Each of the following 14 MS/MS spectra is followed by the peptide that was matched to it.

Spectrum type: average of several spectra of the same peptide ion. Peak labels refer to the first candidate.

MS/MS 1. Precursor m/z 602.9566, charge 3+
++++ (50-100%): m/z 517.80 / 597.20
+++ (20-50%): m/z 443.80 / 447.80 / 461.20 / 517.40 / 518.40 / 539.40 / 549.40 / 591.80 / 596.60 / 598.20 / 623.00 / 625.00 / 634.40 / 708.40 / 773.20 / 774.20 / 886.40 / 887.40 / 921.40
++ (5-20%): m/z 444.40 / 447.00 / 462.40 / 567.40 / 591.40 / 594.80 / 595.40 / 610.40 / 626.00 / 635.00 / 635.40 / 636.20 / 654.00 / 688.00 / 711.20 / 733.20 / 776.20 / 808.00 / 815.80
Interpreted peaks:
539.40 y(4)
610.40 y(5) +A
773.20 y(6) +Y
886.40 y(7) +I
443.80 y(7)++
711.20 b(6)
921.40 b(8) +PL
461.20 b(8)++
517.80 b(9)++ +I
635.00 b(11)++ +YA
708.40 b(12)++ +F
774.20 y(6) isotope
887.40 y(7) isotope
Sequence: SSC(+57.02)VYNPLIYAFMNK
Estimated probability: 0.99
Next best: -
Mods: carbamidomethylation on C3; Protein match: Opsin-1, short-wave-sensitive 1 (opn1sw1, Q9W6A9); Protein positions: 290-304; Taxon: Danio rerio

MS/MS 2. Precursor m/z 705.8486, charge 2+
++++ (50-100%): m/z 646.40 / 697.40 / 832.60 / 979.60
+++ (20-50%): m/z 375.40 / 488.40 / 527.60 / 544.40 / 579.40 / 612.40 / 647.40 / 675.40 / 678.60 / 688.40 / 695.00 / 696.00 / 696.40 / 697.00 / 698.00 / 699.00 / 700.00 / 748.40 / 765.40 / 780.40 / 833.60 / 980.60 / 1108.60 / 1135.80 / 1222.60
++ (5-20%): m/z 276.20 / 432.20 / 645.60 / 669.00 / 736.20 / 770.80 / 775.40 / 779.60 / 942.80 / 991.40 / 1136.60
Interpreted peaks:
276.20 y(2) +EK
375.40 y(3) +V
488.40 y(4) +L
646.40 y(6) +SA
832.60 y(7) +W
979.60 y(8) +F
1108.60 y(9) +E
1222.60 y(10) +N
432.20 b(4)
579.40 b(5) +F
765.40 b(6) +W
1135.80 b(10)
748.40 b(6)-NH3
697.00 parent-H2O++
647.40 y(6) isotope
833.60 y(7) isotope
980.60 y(8) isotope
Sequence: TSNEFWSALVEK
Estimated probability: 0.99
Next best: -
Mods: none

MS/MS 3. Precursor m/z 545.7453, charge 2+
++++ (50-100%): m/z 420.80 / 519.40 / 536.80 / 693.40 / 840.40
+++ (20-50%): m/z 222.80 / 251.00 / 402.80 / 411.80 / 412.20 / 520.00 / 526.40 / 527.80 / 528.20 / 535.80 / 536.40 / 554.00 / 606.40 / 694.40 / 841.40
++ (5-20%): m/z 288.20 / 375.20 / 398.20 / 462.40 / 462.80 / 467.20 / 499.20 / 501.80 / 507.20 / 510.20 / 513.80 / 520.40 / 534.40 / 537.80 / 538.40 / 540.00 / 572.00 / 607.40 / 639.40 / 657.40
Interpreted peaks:
288.20 y(2) +IR
375.20 y(3) +S
462.40 y(4) +S
519.40 y(5) +G
606.40 y(6) +S
693.40 y(7) +S
840.40 y(8) +M(+15.99)
420.80 y(8)++
251.00 b(2) +SY
398.20 b(3) +M(+15.99)
467.20 b(4)-H2O
536.80 parent-H2O++
607.40 y(6) isotope
694.40 y(7) isotope
841.40 y(8) isotope
Sequence: SYM(+15.99)SSGSSIR
Estimated probability: 0.99
Next best: -
Mods: oxidation on M3

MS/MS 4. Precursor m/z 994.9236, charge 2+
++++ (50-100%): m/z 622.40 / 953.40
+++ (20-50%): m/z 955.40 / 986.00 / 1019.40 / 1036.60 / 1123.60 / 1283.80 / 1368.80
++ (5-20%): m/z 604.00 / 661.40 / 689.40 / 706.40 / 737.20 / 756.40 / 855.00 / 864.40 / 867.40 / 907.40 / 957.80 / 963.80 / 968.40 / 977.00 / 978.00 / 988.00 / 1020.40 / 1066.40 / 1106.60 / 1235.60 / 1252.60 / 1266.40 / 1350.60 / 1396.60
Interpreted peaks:
622.40 y(5)
953.40 y(8) +SED
1066.40 y(9) +L
1123.60 y(10) +G
1396.60 y(12) +LC(+57.02)
706.40 b(6)
1036.60 b(9) +C(+57.02)GL
1252.60 b(11) +SE
855.00 y(15)-H2O++
689.40 b(6)-NH3
1106.60 b(10)-NH3
1235.60 b(11)-NH3
1350.60 b(12)-NH3
986.00 parent-H2O++
Sequence: VYSENLC(+57.02)GLSEDPC(+57.02)MSK
Estimated probability: 0.90
Next best: -
Mods: carbamidomethylation on C7 and carbamidomethylation on C14

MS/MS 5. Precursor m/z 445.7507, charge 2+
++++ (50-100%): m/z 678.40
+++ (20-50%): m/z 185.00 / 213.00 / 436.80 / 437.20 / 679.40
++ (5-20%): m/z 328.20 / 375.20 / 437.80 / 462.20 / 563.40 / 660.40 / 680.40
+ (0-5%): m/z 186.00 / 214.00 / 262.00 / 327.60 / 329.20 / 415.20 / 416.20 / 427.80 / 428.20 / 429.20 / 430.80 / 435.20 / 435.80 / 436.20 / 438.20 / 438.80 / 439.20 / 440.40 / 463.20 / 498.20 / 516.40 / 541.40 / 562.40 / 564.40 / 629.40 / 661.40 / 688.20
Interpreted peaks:
262.00 y(2) +SR
375.20 y(3) +L
462.20 y(4) +S
563.40 y(5) +T
678.40 y(6) +D
213.00 b(2) +VI
328.20 b(3) +D
429.20 b(4) +T
516.40 b(5) +S
629.40 b(6) +L
660.40 y(6)-H2O
498.20 b(5)-H2O
185.00 a(2)
436.80 parent-H2O++
463.20 y(4) isotope
564.40 y(5) isotope
679.40 y(6) isotope
Sequence: VIDTSLSR
Estimated probability: 0.99
Next best: -
Mods: none

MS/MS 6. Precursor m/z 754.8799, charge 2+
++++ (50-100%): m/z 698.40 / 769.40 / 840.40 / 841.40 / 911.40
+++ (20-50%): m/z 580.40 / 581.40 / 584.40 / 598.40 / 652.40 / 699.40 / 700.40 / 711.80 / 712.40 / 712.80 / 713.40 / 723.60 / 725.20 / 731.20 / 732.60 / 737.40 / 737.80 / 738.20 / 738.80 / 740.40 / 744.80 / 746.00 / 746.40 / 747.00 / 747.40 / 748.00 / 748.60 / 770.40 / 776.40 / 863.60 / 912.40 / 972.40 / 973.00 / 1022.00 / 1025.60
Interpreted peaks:
584.40 y(4)
698.40 y(5) +N
769.40 y(6) +A
840.40 y(7) +A
911.40 y(8) +A
598.40 b(6)
740.40 b(8) +AA
580.40 b(6)-H2O
581.40 b(6)-NH3
746.00 parent-H2O++
699.40 y(5) isotope
770.40 y(6) isotope
841.40 y(7) isotope
912.40 y(8) isotope
Sequence: SLVANLAAANC(+57.02)YNK
Estimated probability: 0.90
Next best: -
Mods: carbamidomethylation on C11

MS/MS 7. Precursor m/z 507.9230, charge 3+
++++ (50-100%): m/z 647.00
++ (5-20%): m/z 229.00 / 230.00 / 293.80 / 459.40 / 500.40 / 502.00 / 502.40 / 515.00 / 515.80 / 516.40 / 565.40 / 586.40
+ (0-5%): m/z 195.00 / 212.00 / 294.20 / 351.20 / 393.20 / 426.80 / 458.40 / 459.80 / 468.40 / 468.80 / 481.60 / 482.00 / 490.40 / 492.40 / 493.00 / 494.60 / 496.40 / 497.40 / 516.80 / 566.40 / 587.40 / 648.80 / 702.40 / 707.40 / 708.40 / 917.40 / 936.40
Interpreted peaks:
586.40 y(5)
293.80 y(5)++
351.20 y(6)++ +D
917.40 y(8) +SE
459.40 y(8)++
515.80 y(9)++ +I
565.40 y(10)++ +V
647.00 y(11)++ +Y
230.00 b(2) +TQ
393.20 b(3) +Y
492.40 b(4) +V
936.40 b(8)
502.00 parent-H2O+++
Sequence: TQYVISEDPKADR
Estimated probability: 0.99
Next best: -
Mods: none

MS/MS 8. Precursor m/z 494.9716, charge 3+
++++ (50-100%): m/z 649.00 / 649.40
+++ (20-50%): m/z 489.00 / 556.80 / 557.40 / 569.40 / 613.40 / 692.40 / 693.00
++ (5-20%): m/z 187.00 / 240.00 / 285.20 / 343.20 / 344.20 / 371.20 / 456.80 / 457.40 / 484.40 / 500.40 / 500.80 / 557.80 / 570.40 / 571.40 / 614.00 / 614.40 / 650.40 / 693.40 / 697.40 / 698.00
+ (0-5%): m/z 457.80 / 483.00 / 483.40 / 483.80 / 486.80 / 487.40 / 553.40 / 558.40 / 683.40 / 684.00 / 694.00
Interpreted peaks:
569.40 y(5)
697.40 y(6) +K
456.80 y(8)++ +SQ
500.40 y(9)++ +S
556.80 y(10)++ +L
613.40 y(11)++ +I
649.00 y(12)++ +A
692.40 y(13)++ +S
187.00 b(2) +VS
371.20 b(4) +AI
484.40 b(5) +L
553.40 b(6)-H2O
489.00 parent-H2O+++
570.40 y(5) isotope
Sequence: VSAILSSQKPVVVR
Estimated probability: 0.99
Next best: -
Mods: none

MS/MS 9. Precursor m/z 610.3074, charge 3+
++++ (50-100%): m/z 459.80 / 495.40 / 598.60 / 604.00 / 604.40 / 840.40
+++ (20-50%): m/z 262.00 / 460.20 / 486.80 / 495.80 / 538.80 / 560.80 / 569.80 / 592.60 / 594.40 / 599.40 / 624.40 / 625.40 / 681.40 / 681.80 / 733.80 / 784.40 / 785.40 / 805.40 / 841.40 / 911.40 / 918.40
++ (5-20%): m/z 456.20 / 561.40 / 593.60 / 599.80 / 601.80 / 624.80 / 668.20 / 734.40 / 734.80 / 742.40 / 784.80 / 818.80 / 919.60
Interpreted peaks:
262.00 y(2) +SR
624.40 y(5) +NFT
840.40 y(7) +SE
911.40 y(8) +A
456.20 y(8)++
805.40 b(7)
918.40 b(8) +I
459.80 b(8)++
495.40 b(9)++ +A
538.80 b(10)++ +S
733.80 b(13)++ +ENF
784.40 b(14)++ +T
624.80 y(11)-H2O++
681.40 y(12)-H2O++
594.40 b(11)-H2O++
604.40 parent-H2O+++
841.40 y(7) isotope
Sequence: QTYGLELIASENFTSR
Estimated probability: 0.90
Next best: -
Mods: none

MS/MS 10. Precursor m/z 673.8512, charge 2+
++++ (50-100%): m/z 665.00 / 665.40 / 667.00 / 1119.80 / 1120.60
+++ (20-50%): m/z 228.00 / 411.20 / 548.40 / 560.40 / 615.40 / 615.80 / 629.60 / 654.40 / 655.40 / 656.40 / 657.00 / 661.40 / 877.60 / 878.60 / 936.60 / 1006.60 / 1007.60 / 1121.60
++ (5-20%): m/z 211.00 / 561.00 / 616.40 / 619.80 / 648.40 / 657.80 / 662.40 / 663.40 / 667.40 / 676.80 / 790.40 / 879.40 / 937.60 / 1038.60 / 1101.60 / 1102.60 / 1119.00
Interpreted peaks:
411.20 y(3) +TYK
548.40 y(4) +H
661.40 y(5) +I
790.40 y(6) +E
877.60 y(7) +S
1006.60 y(8) +E
1119.80 y(9) +L
560.40 y(9)++
228.00 b(2) +VQ
936.60 b(8)
1101.60 y(9)-H2O
665.00 parent-H2O++
878.60 y(7) isotope
1007.60 y(8) isotope
1102.60 y(9)-H2O isotope
Sequence: VQLESEIHTYK
Estimated probability: 0.99
Next best: -
Mods: none

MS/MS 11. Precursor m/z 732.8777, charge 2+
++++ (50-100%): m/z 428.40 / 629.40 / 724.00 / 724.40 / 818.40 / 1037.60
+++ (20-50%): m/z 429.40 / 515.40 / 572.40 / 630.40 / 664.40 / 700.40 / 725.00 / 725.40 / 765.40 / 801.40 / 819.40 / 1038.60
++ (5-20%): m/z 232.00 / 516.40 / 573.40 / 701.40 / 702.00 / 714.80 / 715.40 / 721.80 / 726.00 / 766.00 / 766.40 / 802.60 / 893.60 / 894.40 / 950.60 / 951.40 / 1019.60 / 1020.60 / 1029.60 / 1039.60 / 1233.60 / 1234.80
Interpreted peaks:
428.40 y(4)
515.40 y(5) +S
572.40 y(6) +G
629.40 y(7) +G
700.40 y(8) +A
801.40 y(9) +T
1029.60 y(11) +DL
664.40 b(5)
765.40 b(6) +T
893.60 b(8) +AG
950.60 b(9) +G
1037.60 b(10) +S
1233.60 b(12) +PV
818.40 b(7)-H2O
1019.60 b(10)-H2O
724.00 parent-H2O++
429.40 y(4) isotope
516.40 y(5) isotope
573.40 y(6) isotope
630.40 y(7) isotope
701.40 y(8) isotope
802.60 y(9) isotope
819.40 b(7)-H2O isotope
894.40 b(8) isotope
951.40 b(9) isotope
1020.60 b(10)-H2O isotope
1038.60 b(10) isotope
Sequence: (+42.01)-VFFDLTAGGSPVGR
Estimated probability: 0.99
Next best: -
Mods: acetylation on the N-terminus

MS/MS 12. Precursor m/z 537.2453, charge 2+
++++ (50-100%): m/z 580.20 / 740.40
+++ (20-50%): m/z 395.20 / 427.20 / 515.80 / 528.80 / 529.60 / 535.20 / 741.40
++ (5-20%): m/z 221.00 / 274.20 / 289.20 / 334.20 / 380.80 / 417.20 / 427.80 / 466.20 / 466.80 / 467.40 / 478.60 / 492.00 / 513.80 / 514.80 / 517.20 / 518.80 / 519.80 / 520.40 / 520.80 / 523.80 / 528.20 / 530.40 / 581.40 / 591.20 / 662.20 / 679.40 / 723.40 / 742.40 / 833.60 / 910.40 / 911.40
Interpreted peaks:
395.20 y(3) +GYR
466.20 y(4) +A
580.20 y(5) +N
740.40 y(6) +C(+57.02)
427.20 y(7)++ +I
910.40 y(8) +G
221.00 b(2) +YG
334.20 b(3) +I
679.40 b(6) +C(+57.02)NA
591.20 b(5)-NH3
662.20 b(6)-NH3
528.20 parent-H2O++
741.40 y(6) isotope
Sequence: YGIC(+57.02)NAGYR
Estimated probability: 0.99
Next best: -
Mods: carbamidomethylation on C4

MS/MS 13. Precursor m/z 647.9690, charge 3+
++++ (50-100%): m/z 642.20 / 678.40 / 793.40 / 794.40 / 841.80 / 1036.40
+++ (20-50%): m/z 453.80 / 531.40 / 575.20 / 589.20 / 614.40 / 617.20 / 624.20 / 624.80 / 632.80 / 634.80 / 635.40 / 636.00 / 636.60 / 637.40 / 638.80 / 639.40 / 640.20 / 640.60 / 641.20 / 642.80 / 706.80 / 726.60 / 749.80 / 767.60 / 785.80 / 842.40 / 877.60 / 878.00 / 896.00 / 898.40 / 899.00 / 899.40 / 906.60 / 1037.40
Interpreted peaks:
531.40 y(5)
678.40 y(6) +F
793.40 y(7) +D
906.60 y(8) +L
877.60 y(17)++
1036.40 b(11)
575.20 b(12)++ +L
632.80 b(13)++ +D
749.80 b(15)++ +FS
785.80 b(16)++ +A
841.80 b(17)++ +L
898.40 b(18)++ +L
638.80 y(12)-H2O++
642.20 parent-H2O+++
794.40 y(7) isotope
1037.40 b(11) isotope
Sequence: TSTDAGDDSGELDFSALLK
Estimated probability: 0.90
Next best: -
Mods: none

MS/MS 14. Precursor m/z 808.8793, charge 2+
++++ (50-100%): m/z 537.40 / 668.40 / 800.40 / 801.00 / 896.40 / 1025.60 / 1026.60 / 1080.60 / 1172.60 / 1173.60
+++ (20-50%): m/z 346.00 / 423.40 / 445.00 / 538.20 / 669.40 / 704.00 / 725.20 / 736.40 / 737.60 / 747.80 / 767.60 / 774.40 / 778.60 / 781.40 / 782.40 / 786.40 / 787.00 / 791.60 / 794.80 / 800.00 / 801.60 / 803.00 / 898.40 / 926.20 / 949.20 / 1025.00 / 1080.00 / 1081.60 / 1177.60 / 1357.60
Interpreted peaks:
423.40 y(3) +YLK
537.40 y(4) +N
668.40 y(5) +M
781.40 y(6) +L
896.40 y(7) +D
1025.60 y(8) +E
1172.60 y(9) +F
346.00 b(3) +SEE
445.00 b(4) +V
1080.60 b(9)
1357.60 b(11) +NY
1177.60 b(10)-NH3
800.00 parent-H2O++
669.40 y(5) isotope
1081.60 b(9) isotope
1173.60 y(9) isotope
Sequence: SEEVFEDLMNYLK
Estimated probability: 0.99
Next best: -
Mods: none

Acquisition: The specimen is from Danio rerio. The technique used to fragment the peptides was CID. Low-resolution MS/MS; allow 0.5 m/z on fragment masses.